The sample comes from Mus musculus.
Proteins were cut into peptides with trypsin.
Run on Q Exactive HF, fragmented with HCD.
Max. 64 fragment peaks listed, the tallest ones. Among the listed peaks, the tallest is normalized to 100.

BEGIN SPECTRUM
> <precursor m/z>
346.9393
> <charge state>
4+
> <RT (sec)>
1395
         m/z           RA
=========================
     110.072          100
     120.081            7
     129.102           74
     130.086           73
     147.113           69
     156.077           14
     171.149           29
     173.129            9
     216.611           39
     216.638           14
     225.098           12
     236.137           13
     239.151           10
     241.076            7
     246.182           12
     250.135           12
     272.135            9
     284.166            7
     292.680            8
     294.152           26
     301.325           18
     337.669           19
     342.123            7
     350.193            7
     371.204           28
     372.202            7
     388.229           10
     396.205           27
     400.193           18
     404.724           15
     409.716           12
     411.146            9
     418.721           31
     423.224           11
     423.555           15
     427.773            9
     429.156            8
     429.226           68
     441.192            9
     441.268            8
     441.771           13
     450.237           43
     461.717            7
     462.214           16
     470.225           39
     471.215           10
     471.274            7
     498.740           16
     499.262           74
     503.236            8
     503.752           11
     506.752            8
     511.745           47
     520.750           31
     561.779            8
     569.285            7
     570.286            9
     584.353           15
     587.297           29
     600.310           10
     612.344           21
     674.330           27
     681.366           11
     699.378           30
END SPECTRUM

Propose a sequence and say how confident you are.
1) VVRDQISHCTVK: 0.99

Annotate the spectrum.
m/z 110.072: Imm-H
m/z 129.102: y1-H2O
m/z 130.086: y1-NH3
m/z 147.113: y1
m/z 171.149: a2
m/z 225.098: internal SH
m/z 241.076: internal HC
m/z 246.182: y2
m/z 272.135: internal RD
m/z 294.152: y5(2+)
m/z 337.669: y6(2+)
m/z 342.123: internal HCT
m/z 371.204: internal VRD
m/z 396.205: y10(3+)
m/z 400.193: internal RDQ
m/z 429.156: internal SHCT
m/z 429.226: y11(3+)
m/z 441.192: internal ISHC
m/z 450.237: y4
m/z 499.262: internal VRDQ
m/z 506.752: y9-H2O(2+)
m/z 569.285: y5-H2O
m/z 570.286: b10(2+)
m/z 587.297: y5
m/z 674.330: y6

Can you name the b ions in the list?
b10.